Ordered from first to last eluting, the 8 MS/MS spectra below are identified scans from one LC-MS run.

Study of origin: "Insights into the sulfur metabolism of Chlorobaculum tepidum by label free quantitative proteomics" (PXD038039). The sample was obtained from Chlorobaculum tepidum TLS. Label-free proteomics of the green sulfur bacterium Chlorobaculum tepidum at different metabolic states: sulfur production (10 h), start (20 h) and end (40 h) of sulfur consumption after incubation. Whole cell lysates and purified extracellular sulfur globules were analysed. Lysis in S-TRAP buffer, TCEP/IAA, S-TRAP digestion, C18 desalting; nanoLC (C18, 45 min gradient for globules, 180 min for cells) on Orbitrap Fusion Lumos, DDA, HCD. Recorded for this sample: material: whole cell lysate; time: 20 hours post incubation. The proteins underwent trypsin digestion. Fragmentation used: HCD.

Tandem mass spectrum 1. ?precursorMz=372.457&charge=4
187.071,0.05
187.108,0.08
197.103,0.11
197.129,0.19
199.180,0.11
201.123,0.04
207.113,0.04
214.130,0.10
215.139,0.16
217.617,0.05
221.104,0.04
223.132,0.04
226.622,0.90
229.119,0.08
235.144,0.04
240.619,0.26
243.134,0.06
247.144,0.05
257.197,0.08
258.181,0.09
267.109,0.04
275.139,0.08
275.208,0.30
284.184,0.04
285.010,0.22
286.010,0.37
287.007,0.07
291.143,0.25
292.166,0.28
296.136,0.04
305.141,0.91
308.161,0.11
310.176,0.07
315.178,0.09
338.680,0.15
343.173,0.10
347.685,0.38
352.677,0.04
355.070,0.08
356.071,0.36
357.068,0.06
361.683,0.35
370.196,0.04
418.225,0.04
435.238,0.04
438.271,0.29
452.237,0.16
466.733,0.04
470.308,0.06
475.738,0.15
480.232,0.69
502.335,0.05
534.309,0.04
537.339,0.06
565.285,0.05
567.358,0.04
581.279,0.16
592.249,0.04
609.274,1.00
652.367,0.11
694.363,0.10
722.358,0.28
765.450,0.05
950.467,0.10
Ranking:
1. GREHEIIDVYKK, 0.99
Bonds covered: 9 of 11
Precursor neutral mass: 1485.799 Da
Identified fragments:
275.208  y2
438.271  y3
537.339  y4
652.367  y5
765.450  y6
214.130  b2
343.173  b3
480.232  b4
240.619  b4++
609.274  b5
305.141  b5++
722.358  b6
361.683  b6++
418.225  b7++
950.467  b8
475.738  b8++
257.197  y2-H2O
258.181  y2-NH3
197.103  b2-NH3
592.249  b5-NH3
296.136  b5-H2O++
352.677  b6-H2O++
466.733  b8-H2O++
315.178  a3
452.237  a4
581.279  a5
694.363  a6
201.123  ID-CO internal
215.139  EI-CO internal
229.119  ID internal
243.134  EI internal
267.109  EH internal
292.166  YK internal

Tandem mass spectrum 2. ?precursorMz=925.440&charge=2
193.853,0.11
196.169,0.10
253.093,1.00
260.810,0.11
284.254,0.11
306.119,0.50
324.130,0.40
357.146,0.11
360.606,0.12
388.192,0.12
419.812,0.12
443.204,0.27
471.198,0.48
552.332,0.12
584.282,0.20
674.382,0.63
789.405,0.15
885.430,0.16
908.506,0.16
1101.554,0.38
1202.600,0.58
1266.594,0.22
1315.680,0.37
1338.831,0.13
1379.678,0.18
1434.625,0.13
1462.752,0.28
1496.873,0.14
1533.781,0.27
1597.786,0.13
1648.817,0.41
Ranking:
1. HDAFLTTQM(ox)DGTVIER, 0.90
Bonds covered: 6 of 15
Precursor neutral mass: 1848.865 Da
Identified fragments:
674.382  y6
789.405  y7
1266.594  y11
1379.678  y12
1597.786  y14
253.093  b2
324.130  b3
471.198  b4
584.282  b5
1101.554  y10-CH4SO
1202.600  y11-CH4SO
1315.680  y12-CH4SO
1462.752  y13-CH4SO
1533.781  y14-CH4SO
1648.817  y15-CH4SO
306.119  b3-H2O
443.204  a4

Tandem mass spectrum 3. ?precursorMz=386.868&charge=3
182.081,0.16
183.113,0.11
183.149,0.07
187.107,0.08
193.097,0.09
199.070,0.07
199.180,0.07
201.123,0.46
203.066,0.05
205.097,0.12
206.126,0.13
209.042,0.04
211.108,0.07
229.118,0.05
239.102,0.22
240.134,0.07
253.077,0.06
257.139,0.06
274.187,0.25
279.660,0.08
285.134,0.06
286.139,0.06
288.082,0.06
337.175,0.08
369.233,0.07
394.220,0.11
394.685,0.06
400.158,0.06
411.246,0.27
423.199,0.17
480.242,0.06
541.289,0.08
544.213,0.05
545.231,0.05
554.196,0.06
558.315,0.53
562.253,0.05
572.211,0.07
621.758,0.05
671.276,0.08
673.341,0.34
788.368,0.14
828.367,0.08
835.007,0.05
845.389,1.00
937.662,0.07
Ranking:
1. LSLGDDFHVR, 0.99
Bonds covered: 7 of 9
Precursor neutral mass: 1157.582 Da
Identified fragments:
274.187  y2
411.246  y3
206.126  y3++
558.315  y4
279.660  y4++
673.341  y5
337.175  y5++
788.368  y6
394.685  y6++
845.389  y7
423.199  y7++
201.123  b2
394.220  y3-NH3
541.289  y4-NH3
828.367  y7-NH3
183.113  b2-H2O
257.139  FH-CO internal
285.134  FH internal
286.139  LGD internal
288.082  GDD internal
400.158  DFH internal

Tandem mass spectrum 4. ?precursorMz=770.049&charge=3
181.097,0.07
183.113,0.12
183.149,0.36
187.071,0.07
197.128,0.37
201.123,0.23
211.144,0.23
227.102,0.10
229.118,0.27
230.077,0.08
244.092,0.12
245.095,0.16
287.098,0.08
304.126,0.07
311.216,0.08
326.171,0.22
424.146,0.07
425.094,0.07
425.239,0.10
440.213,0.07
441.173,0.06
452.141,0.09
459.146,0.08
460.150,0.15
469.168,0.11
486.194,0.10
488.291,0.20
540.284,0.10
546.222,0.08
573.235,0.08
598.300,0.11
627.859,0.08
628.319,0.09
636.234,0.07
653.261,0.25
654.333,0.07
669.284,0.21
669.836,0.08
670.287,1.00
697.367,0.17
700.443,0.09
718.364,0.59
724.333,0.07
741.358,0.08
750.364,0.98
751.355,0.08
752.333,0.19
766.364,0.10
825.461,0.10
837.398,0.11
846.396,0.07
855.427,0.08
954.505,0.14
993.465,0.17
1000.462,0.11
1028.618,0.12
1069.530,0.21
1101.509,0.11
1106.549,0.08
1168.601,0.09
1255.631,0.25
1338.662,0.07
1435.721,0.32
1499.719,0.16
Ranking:
1. DGNQALPIPM(ox)SVDEKVEFFR, 0.99
Bonds covered: 11 of 19
Precursor neutral mass: 2307.125 Da
Identified fragments:
598.300  y4
697.367  y5
825.461  y6
954.505  y7
1069.530  y8
1168.601  y9
1255.631  y10
628.319  y10++
1499.719  y12
750.364  y12++
855.427  y14++
287.098  b3
486.194  b5
1338.662  y11-CH4SO
1435.721  y12-CH4SO
718.364  y12-CH4SO++
741.358  y12-H2O++
469.168  b5-NH3
546.222  PM(ox)SVD internal

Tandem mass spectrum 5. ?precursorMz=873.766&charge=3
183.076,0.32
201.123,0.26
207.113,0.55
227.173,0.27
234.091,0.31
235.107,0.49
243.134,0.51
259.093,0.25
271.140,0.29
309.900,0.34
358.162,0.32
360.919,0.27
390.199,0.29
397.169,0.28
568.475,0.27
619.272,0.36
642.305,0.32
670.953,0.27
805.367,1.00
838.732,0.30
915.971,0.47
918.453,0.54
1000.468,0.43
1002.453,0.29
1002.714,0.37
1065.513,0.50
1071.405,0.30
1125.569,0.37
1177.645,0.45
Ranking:
1. AYQAANMHLPLSGTVFISVNDQDK, 0.90
Bonds covered: 6 of 23
Precursor neutral mass: 2618.276 Da
Identified fragments:
390.199  y3
805.367  y7
918.453  y8
1065.513  y9
235.107  b2
1000.468  b9
207.113  a2
271.140  QAA internal

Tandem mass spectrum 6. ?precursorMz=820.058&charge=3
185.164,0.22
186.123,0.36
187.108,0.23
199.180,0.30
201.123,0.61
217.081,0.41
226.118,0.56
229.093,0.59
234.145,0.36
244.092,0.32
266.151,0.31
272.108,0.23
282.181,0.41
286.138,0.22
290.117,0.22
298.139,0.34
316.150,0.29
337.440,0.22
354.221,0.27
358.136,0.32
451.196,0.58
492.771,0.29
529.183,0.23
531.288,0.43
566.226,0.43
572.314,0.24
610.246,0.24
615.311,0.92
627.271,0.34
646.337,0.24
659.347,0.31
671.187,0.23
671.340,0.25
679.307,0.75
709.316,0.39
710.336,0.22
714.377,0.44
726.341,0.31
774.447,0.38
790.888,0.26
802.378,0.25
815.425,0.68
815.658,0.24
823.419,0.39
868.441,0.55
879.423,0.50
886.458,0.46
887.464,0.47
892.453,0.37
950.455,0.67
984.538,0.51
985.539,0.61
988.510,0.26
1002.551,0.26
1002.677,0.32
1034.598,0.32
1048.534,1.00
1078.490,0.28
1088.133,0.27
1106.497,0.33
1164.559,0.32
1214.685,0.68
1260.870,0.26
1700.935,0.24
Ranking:
1. NNESVTVVTDVADYATVLDEM(ox)R at M+1, 0.90
Bonds covered: 7 of 21
Precursor neutral mass: 2457.152 Da (M+1 peak)
Identified fragments:
451.196  y3
566.226  y4
679.307  y5
879.423  y7
950.455  y8
229.093  b2
358.136  b3
615.311  y5-CH4SO
714.377  y6-CH4SO
815.425  y7-CH4SO
886.458  y8-CH4SO
1164.559  y10-CH4SO
627.271  b6-H2O
726.341  b7-H2O
887.464  y8-CH4SO isotope

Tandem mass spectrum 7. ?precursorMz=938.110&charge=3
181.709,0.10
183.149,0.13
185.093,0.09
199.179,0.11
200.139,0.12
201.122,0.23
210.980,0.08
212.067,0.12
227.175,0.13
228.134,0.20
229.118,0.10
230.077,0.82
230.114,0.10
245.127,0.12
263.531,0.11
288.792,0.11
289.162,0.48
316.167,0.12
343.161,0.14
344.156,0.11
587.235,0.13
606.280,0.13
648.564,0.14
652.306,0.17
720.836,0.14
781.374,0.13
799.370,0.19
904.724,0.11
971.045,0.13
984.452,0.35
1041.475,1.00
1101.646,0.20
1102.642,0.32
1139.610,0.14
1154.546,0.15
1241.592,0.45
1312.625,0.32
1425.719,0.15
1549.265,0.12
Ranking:
1. DNIDEPFATGNVNLASIGGQFTFDNR, 0.90
Bonds covered: 11 of 25
Precursor neutral mass: 2811.308 Da
Identified fragments:
289.162  y2
652.306  y5
799.370  y6
984.452  y8
1041.475  y9
1241.592  y11
1312.625  y12
1425.719  y13
230.077  b2
343.161  b3
587.235  b5
212.067  b2-H2O
200.139  NI-CO internal
201.122  SI internal
228.134  NI internal
229.118  ID internal
230.114  ATG internal
245.127  PF internal
316.167  PFA internal
344.156  ATGN internal

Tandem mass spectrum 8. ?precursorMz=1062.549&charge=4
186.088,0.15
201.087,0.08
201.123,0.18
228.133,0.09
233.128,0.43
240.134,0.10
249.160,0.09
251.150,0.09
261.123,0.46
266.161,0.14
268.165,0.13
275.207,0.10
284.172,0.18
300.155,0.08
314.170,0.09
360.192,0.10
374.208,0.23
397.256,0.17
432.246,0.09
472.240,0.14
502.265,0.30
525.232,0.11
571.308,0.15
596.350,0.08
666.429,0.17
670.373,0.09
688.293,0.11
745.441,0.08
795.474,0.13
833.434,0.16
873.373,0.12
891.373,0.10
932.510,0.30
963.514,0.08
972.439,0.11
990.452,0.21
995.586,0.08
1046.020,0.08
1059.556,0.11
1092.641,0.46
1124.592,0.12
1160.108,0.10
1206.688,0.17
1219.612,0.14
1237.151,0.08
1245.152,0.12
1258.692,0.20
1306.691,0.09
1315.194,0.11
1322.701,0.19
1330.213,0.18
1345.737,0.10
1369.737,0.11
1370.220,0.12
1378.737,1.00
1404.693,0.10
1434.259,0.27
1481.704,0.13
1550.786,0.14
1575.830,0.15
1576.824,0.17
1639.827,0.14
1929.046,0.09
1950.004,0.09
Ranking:
1. EALGDGYGQVPYIQPGLGLANLAHDAYEKNPSIEGLVLHK, 0.90
Bonds covered: 16 of 39
Precursor neutral mass: 4246.167 Da
Identified fragments:
284.172  y2
397.256  y3
666.429  y6
795.474  y7
995.586  y9
1092.641  y10
1206.688  y11
1950.004  y17
1124.592  y20++
1160.108  y21++
1245.152  y23++
1330.213  y25++
1378.737  y26++
201.087  b2
314.170  b3
990.452  b10
266.161  y2-H2O
1369.737  y26-H2O++
1370.220  y26-NH3++
1434.259  y27-NH3++
525.232  b6-H2O
688.293  b7-H2O
873.373  b9-H2O
972.439  b10-H2O
186.088  GQ internal
201.123  SI internal
228.133  QV internal
233.128  PY-CO internal
251.150  LH internal
261.123  PY internal
268.165  PGL internal
300.155  IEG internal
360.192  VPY internal
374.208  PYI internal
502.265  PYIQ internal